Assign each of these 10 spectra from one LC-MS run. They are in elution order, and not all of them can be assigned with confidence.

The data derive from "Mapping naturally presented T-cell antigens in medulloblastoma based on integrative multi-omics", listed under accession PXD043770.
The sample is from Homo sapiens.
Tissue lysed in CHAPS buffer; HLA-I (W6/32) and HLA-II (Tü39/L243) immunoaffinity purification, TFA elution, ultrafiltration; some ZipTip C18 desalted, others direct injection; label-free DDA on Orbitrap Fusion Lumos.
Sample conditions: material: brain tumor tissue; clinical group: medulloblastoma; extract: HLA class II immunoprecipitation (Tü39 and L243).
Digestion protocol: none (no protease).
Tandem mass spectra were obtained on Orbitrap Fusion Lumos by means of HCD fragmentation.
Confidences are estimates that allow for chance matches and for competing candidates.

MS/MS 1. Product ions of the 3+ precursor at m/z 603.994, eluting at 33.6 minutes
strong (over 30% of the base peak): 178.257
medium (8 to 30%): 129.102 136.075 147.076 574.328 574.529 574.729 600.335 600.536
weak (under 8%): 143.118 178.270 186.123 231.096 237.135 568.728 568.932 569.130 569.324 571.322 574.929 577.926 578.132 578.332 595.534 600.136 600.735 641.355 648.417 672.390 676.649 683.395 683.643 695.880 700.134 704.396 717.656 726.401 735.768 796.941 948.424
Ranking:
1. VHKAVLTIDEKGTEAAGA | high
Fragment matches:
| m/z | ion |
|---|---|
| 147.076 | y2 +GA |
| 948.424 | y10 |
| 237.135 | b2 +VH |
| 648.417 | b6 |
| 796.941 | b15++ |

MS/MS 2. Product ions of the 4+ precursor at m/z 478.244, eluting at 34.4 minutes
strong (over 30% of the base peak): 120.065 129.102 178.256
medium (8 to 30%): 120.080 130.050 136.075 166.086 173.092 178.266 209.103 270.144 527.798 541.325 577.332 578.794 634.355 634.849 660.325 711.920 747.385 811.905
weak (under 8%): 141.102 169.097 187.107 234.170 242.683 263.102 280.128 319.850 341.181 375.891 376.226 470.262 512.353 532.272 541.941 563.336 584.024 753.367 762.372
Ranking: unknown

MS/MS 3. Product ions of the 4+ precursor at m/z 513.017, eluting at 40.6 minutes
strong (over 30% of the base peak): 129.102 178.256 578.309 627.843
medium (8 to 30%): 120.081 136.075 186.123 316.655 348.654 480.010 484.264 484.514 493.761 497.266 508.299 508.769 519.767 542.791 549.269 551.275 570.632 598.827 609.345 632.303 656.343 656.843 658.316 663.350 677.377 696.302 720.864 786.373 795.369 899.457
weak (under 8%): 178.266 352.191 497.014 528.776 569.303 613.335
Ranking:
1. FKGSEM(+15.99)VVAGKLQDRGPDV | high
Fragment matches:
| m/z | ion |
|---|---|
| 658.316 | y6 |
| 786.373 | y7 +Q |
| 899.457 | y8 +L |
| 542.791 | y10++ +GK |
| 578.309 | y11++ +A |
| 627.843 | y12++ +V |
| 677.377 | y13++ +V |
| 549.269 | b5 |
| 696.302 | b6 +M(+15.99) |
| 348.654 | b6++ |
| 795.369 | b7 +V |
| 569.303 | y11-H2O++ |
| 632.303 | b6-CH4SO |
| 497.014 | p-CH4SO++++ |
| 186.123 | internal KG |
| 120.081 | immonium F |
| 497.266 | p-CH4SO++++ 13C |

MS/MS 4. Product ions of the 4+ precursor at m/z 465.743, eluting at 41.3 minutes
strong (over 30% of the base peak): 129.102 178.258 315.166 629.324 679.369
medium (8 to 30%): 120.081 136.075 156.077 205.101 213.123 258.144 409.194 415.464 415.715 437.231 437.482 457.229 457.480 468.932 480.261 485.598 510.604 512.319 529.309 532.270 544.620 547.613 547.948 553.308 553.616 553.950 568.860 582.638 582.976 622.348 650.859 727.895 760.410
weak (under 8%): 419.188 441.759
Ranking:
1. NPEDGFIKTTKPLDRE | high
Fragment matches:
| m/z | ion |
|---|---|
| 419.188 | y3 +DRE |
| 532.270 | y4 +L |
| 629.324 | y5 +P |
| 315.166 | y5++ |
| 480.261 | y8++ +TTK |
| 468.932 | y12+++ |
| 760.410 | y13++ +D |
| 582.638 | y15+++ +PE |
| 437.231 | y15++++ |
| 120.081 | immonium F |
| 437.482 | y15++++ 13C |
| 582.976 | y15+++ 13C |

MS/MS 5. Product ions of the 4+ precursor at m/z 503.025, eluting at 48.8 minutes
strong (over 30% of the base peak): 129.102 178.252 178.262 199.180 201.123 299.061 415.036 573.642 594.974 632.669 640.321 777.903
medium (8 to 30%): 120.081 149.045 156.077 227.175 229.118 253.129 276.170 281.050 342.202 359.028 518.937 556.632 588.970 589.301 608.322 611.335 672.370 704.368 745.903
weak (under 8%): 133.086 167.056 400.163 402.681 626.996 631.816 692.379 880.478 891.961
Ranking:
1. IIDIFKPVRKHFDM(+15.99)PH | very high
Fragment matches:
| m/z | ion |
|---|---|
| 156.077 | y1 +H |
| 253.129 | y2 +P |
| 400.163 | y3 +M(+15.99) |
| 640.321 | y10++ |
| 704.368 | y11++ +K |
| 777.903 | y12++ +F |
| 518.937 | y12+++ |
| 556.632 | y13+++ +I |
| 891.961 | y14++ +D |
| 594.974 | y14+++ |
| 632.669 | y15+++ +I |
| 227.175 | b2 +II |
| 342.202 | b3 +D |
| 608.322 | y10-CH4SO++ |
| 672.370 | y11-CH4SO++ |
| 745.903 | y12-CH4SO++ |
| 199.180 | a2 |
| 201.123 | internal ID-CO |
| 229.118 | internal ID |
| 276.170 | internal FK |
| 120.081 | immonium F |

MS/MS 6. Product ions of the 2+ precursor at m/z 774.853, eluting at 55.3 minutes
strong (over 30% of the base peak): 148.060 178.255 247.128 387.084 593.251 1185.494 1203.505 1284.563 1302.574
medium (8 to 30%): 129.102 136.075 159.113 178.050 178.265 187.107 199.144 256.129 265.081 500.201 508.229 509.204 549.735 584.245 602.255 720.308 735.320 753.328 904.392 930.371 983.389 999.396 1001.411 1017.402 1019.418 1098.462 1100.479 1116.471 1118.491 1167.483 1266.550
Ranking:
1. KDEDSAGCHLFVVE | low
Fragment matches:
| m/z | ion |
|---|---|
| 148.060 | y1 +E |
| 247.128 | y2 +V |
| 1203.505 | b11 |
| 602.255 | b11++ |
| 1302.574 | b12 +V |
| 1185.494 | b11-H2O |
| 593.251 | b11-H2O++ |
| 1284.563 | b12-H2O |

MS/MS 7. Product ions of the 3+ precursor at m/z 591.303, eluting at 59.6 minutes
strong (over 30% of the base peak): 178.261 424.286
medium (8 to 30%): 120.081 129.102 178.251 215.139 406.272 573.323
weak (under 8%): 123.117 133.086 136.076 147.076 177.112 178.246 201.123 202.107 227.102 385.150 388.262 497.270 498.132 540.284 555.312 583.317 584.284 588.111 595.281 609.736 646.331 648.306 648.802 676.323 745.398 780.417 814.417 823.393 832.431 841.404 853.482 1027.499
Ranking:
1. NDRIFVSVTNEHLID | high
Fragment matches:
| m/z | ion |
|---|---|
| 497.270 | y4 |
| 841.404 | y7 +TNE |
| 1027.499 | y9 +SV |
| 646.331 | b5 |
| 745.398 | b6 +V |
| 832.431 | b7 +S |
| 823.393 | y7-H2O |
| 814.417 | b7-H2O |
| 120.081 | immonium F |

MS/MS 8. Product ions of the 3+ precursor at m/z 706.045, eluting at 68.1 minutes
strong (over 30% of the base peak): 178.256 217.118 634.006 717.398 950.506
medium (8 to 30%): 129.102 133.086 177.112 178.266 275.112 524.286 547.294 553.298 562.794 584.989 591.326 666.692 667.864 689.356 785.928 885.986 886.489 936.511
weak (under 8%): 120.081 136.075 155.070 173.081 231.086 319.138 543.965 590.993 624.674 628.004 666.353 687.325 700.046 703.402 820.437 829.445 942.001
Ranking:
1. SRDRFSYVLPLVHSLEPT | high
Fragment matches:
| m/z | ion |
|---|---|
| 217.118 | y2 +PT |
| 562.794 | b9++ |
| 667.864 | b11++ +PL |
| 717.398 | b12++ +V |
| 785.928 | b13++ +H |
| 829.445 | b14++ +S |
| 885.986 | b15++ +L |
| 950.506 | b16++ +E |
| 820.437 | b14-H2O++ |
| 942.001 | b16-NH3++ |
| 700.046 | p-H2O+++ |
| 120.081 | immonium F |
| 136.075 | immonium Y |
| 886.489 | b15++ 13C |

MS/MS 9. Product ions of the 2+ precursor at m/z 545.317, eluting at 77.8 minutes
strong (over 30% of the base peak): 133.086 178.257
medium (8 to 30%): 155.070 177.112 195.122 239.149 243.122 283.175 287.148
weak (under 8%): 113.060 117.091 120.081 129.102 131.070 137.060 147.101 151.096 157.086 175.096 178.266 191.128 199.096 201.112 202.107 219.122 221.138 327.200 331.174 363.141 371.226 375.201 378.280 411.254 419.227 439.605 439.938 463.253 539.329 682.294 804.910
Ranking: no confident match

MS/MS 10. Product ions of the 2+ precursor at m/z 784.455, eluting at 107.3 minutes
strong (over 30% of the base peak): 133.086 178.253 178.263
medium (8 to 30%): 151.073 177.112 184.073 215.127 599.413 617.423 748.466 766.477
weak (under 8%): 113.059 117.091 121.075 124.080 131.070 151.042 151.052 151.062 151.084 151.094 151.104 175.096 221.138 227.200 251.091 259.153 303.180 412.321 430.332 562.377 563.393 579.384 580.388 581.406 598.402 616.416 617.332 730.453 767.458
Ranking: no peptide assigned